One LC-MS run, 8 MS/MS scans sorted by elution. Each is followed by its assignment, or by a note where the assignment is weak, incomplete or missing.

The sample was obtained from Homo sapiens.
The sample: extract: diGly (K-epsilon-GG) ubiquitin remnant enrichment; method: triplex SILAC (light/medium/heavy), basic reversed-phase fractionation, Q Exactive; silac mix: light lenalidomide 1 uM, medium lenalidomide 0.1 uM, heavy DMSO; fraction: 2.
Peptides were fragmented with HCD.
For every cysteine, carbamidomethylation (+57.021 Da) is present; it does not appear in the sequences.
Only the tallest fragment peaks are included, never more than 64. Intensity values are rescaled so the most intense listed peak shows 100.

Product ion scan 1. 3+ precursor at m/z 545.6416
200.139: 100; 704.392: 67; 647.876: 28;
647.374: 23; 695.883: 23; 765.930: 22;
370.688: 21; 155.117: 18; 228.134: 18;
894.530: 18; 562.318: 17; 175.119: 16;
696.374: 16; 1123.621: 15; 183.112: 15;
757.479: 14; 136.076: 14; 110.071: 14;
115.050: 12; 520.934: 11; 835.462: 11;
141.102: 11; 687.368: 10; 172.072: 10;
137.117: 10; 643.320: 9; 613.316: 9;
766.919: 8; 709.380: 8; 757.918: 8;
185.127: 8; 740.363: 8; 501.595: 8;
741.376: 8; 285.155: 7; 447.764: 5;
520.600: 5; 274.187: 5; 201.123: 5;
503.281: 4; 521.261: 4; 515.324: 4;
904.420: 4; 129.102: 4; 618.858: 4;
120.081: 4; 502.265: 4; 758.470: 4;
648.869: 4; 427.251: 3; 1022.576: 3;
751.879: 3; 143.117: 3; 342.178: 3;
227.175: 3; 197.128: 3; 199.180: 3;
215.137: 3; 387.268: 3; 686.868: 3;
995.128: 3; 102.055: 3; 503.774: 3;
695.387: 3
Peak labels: 110.071: imm(H); 115.050: y1-18; 172.072: internal-NG; 197.128: internal-IT-18; 200.139: a2; 215.137: internal-IT; 228.134: b2; 285.155: internal-ING; 342.178: b3; 447.764: y7^2+; 503.281: y8-17^2+; 503.774: b9^2+; 562.318: y9^2+; 618.858: y10^2+; 647.374: y11^2+; 647.876: y11^2+ isotope; 695.387: y12-18^2+; 695.883: y12-17^2+; 704.392: y12^2+; 741.376: b7; 757.479: y6; 894.530: y7; 1022.576: y8; 1123.621: y9
Proposed sequence: NINGITQHKQIVRN
Reliability: almost certain, 99%
Also possible: n/a
Modified residues: none
Monoisotopic mass: 1633.9012 Da
Species: Homo sapiens
Residues the ladder does not order: N1-I2, Q10-N14

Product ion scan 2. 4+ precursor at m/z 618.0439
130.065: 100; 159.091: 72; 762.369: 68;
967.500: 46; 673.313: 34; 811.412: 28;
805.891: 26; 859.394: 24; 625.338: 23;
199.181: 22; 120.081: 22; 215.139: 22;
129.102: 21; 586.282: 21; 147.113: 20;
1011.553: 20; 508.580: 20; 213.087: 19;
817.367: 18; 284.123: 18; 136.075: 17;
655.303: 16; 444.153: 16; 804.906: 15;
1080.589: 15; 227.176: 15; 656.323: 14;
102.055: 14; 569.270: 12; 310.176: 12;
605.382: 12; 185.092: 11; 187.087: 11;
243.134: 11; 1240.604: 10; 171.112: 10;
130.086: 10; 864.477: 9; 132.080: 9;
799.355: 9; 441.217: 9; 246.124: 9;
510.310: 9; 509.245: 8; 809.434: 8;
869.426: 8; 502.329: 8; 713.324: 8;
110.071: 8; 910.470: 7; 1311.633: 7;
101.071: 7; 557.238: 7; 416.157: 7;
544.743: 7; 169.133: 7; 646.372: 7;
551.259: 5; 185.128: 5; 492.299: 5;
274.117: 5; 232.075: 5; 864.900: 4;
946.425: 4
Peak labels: 101.071: imm(Q); 102.055: imm(E); 120.081: b2-18^2+; 136.075: imm(Y); 159.091: imm(W); 171.112: internal-LG; 185.092: b3-17^2+; 213.087: internal-PD; 232.075: internal-AC; 246.124: internal-SW-28; 274.117: internal-SW; 284.123: internal-PDA; 444.153: internal-PDAC; 508.580: y13^3+; 551.259: internal-KQMY; 557.238: internal-PDACL; 586.282: b5; 655.303: b6-18; 656.323: y11^2+; 673.313: b6; 762.369: y13^2+; 805.891: y14^2+; 811.412: y6; 859.394: b7; 910.470: y7; 946.425: b8; 967.500: y8; 1080.589: y9; 1240.604: y10; 1311.633: y11
Proposed sequence: KQEAESWSPDACLGVKQMYKN
Reliability: almost certain, 99%
Also possible: n/a
Modified residues: only the fixed ones
Monoisotopic mass: 2468.1464 Da
Species: Homo sapiens
Residues the ladder does not order: K1-E5, P9-D10, K16-N21

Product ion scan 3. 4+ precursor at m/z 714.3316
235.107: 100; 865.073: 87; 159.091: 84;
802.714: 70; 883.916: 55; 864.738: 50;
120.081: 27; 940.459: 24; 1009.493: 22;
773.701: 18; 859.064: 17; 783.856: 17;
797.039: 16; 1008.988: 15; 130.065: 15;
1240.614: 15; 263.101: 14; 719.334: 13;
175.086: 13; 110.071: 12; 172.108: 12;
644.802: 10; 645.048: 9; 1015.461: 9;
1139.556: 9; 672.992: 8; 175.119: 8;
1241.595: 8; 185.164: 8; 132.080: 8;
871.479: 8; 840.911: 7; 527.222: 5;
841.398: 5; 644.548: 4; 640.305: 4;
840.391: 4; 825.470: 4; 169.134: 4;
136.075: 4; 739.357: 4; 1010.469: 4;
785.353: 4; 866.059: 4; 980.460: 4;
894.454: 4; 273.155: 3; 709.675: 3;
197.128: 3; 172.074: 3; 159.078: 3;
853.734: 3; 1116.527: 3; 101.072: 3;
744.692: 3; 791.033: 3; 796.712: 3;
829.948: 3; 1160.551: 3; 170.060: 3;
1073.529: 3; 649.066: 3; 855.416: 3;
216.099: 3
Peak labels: 110.071: imm(H); 120.081: imm(F); 136.075: imm(Y); 159.091: imm(W); 235.107: a2; 263.101: b2; 644.802: b11^2+; 672.992: y16^3+; 719.334: y11^2+; 744.692: y18^3+; 773.701: y19^3+; 783.856: y12^2+; 802.714: y20^3+; 840.391: y13^2+; 864.738: y21^3+; 865.073: y21^3+ isotope; 883.916: y14^2+; 940.459: y15^2+; 1008.988: y16^2+; 1009.493: y16^2+ isotope; 1116.527: y18^2+
Proposed sequence: DFWSSSQHISIEGQ[+0.9840]KEEERYERI
Reliability: highly likely, 90%
Also possible: n/a
Modified residues: deamidation on Q14
Monoisotopic mass: 2853.3206 Da
Species: Homo sapiens
Residues the ladder does not order: D1-F2, S6-Q7, G13-I23

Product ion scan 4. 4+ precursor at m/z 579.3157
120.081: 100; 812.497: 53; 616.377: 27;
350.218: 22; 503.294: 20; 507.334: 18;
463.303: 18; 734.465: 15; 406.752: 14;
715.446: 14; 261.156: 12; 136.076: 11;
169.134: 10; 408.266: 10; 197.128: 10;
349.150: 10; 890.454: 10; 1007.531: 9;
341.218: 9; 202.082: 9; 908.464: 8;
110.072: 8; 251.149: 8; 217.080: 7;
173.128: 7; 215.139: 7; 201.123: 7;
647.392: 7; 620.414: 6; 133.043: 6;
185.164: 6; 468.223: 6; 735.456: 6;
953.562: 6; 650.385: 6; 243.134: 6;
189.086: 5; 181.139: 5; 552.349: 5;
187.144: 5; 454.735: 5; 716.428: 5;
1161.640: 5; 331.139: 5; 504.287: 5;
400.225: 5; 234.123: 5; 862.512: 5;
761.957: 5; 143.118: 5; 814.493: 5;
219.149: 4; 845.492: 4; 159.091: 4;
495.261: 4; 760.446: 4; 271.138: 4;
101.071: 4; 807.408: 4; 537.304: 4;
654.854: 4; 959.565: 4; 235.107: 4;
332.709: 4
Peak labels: 110.072: imm(H); 120.081: imm(F); 133.043: imm(C(cam)); 169.134: internal-PV-28; 173.128: internal-TV-28; 185.164: a2; 197.128: internal-PV; 201.123: internal-TV; 202.082: internal-SN; 235.107: internal-FS; 251.149: internal-HL; 261.156: y2; 331.139: internal-FSN-18; 349.150: internal-FSN; 350.218: b3; 406.752: y7^2+; 454.735: b8^2+; 463.303: b4; 495.261: b9-18^2+; 503.294: y4; 537.304: y9^2+; 552.349: internal-PVIKN; 616.377: y5; 647.392: b6; 715.446: y6; 807.408: b7; 812.497: y7; 890.454: b8-18; 908.464: b8; 959.565: y8; 1007.531: b9
Proposed sequence: LVHLPSCTVFSNFPVIKNKN
Reliability: almost certain, 98%
Also possible: n/a
Modified residues: only the fixed ones
Monoisotopic mass: 2313.2304 Da
Species: Homo sapiens
Residues the ladder does not order: L1-H3, P5-S6, F10-S11, K17-N18, K19-N20

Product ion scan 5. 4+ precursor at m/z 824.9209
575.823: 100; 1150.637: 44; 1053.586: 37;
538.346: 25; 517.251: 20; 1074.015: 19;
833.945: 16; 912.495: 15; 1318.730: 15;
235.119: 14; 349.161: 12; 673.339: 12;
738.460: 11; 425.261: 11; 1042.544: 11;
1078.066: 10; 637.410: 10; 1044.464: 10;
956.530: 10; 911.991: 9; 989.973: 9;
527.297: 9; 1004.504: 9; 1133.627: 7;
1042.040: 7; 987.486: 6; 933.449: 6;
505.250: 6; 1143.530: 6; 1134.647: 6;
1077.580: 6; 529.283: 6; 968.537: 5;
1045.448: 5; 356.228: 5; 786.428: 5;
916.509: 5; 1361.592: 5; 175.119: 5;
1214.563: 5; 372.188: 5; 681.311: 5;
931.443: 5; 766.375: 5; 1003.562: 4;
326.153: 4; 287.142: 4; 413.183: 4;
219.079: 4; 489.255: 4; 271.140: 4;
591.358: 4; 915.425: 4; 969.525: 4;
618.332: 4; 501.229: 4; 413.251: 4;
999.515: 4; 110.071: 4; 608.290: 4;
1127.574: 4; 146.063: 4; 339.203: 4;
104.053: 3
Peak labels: 104.053: imm(M); 110.071: imm(H); 175.119: y1; 219.079: internal-MS; 235.119: internal-PH; 326.153: internal-PPM; 349.161: internal-PHN; 413.183: internal-PPMS; 413.251: y7^2+; 425.261: y3; 517.251: internal-PHNPA; 527.297: y9^2+; 538.346: y4; 575.823: y10^2+; 637.410: y5; 681.311: b11^2+; 738.460: y6; 833.945: y15^2+; 911.991: y17^2+; 912.495: y17^2+ isotope; 956.530: y8; 968.537: y18^2+; 989.973: b17^2+; 1053.586: y9; 1074.015: b19^2+; 1150.637: y10; 1318.730: y12
Proposed sequence: [+43.0058]-EMLKEEQEVAMLGVPHNPAPPMSTVIHIR
Reliability: almost certain, 99%
Also possible: n/a
Modified residues: carbamylation on the N-terminus
Monoisotopic mass: 3295.6516 Da
Species: Homo sapiens
Residues the ladder does not order: E1-M11, G13-V14, P15-N17, P18-A19, H27-I28

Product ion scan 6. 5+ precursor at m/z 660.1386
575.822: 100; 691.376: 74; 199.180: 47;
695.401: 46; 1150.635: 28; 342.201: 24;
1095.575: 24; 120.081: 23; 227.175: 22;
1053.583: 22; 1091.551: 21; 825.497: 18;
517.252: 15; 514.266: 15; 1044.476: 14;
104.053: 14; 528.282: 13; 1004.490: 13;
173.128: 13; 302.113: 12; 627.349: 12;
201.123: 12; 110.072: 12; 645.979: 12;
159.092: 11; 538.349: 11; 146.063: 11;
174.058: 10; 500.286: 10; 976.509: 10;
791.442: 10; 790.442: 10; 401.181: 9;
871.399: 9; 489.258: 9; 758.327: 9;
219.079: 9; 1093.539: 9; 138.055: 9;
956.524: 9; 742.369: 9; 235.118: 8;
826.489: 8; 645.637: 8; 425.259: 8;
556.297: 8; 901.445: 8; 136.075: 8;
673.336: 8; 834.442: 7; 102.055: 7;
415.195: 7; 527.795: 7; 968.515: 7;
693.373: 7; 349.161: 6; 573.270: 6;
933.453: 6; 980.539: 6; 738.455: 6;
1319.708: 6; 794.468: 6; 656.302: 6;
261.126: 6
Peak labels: 102.055: imm(E); 104.053: imm(M); 110.072: imm(H); 349.161: internal-PHN; 425.259: y3; 517.252: internal-PHNPA; 538.349: y4; 556.297: y15^3+; 575.822: y10^2+; 656.302: b5-18; 738.455: y6; 825.497: y7; 956.524: y8; 968.515: y18^2+; 1053.583: y9; 1150.635: y10
Proposed sequence: [+43.0058]-EMLKEEQEVAMLGVPHNPAPPMSTVIHIR
Reliability: highly likely, 90%
Also possible: n/a
Modified residues: carbamylation on the N-terminus
Monoisotopic mass: 3295.6516 Da
Species: Homo sapiens
Residues the ladder does not order: E1-M11, L12-V14, P15-A19, T24-V25, H27-R29

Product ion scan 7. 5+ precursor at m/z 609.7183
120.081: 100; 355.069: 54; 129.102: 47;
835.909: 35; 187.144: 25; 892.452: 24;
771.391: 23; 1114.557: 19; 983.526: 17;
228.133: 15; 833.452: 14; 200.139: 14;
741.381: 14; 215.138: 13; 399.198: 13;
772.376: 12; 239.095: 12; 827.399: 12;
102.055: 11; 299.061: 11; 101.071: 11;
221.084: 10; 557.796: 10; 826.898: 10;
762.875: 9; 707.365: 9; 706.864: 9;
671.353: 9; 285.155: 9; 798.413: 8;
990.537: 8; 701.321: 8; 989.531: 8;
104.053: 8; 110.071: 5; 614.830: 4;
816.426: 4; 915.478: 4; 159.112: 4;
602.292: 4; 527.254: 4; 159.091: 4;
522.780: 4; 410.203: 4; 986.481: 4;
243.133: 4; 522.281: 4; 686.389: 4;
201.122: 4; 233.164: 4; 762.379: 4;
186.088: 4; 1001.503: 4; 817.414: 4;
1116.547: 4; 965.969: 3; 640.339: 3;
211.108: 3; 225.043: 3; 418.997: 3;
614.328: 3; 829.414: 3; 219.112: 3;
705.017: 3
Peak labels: 104.053: imm(M); 110.071: imm(H); 120.081: imm(F); 187.144: a2; 215.138: b2; 522.281: b10^2+; 522.780: b10^2+ isotope; 557.796: b11^2+; 614.328: y10^2+; 614.830: y10^2+ isotope; 671.353: y11^2+; 706.864: y12^2+; 707.365: y12^2+ isotope; 762.379: y13-18^2+; 762.875: y13-17^2+; 771.391: y13^2+; 798.413: b8-18; 816.426: b8; 826.898: y14-18^2+; 827.399: y14-17^2+; 835.909: y14^2+; 892.452: y15^2+; 915.478: b9; 965.969: b18^2+; 983.526: y8; 1001.503: y17^2+; 1114.557: b11
Proposed sequence: TLKPGTMSVQAFLEEANLMKTLQ[+0.9840]HDKL
Reliability: more likely than not, 70%
Also possible: TLKPGTMSVQAFLEEAN[+0.9840]LMKTLQHDKL [less likely, 20%]
The site of the modification is ambiguous.
Species: Homo sapiens

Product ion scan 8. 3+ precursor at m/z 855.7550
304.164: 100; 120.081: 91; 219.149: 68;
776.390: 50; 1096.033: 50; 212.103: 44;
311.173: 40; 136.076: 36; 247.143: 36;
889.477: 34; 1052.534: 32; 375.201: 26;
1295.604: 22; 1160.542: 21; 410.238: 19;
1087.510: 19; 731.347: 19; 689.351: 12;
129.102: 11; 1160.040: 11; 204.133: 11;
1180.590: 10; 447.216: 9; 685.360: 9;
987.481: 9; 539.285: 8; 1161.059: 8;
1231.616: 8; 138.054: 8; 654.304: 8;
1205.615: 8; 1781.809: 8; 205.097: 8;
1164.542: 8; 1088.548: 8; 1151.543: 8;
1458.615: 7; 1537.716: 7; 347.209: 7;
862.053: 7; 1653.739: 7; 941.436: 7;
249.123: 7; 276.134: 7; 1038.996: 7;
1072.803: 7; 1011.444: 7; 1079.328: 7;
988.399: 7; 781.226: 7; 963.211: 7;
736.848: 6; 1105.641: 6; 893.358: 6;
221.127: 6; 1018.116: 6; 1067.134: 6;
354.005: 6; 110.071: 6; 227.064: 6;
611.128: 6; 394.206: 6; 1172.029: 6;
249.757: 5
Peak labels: 120.081: imm(F); 136.076: imm(Y); 205.097: internal-FG; 212.103: internal-PN; 219.149: a2; 247.143: b2; 276.134: internal-FGA; 304.164: b3; 347.209: a4; 375.201: b4; 410.238: internal-PNVV; 654.304: internal-PNVVED; 685.360: b7; 1038.996: y18-17^2+; 1087.510: y19-17^2+; 1096.033: y19^2+; 1151.543: y21-17^2+; 1781.809: y15
Proposed sequence: VFGAPNVVEDEIDQ[+0.9840]YLSKQDGKI
Reliability: less likely, 30%
Also possible: VFGAPNVVEDEIDQYLSKQ[+0.9840]DGKI [less likely, 25%]
The site of the modification is ambiguous.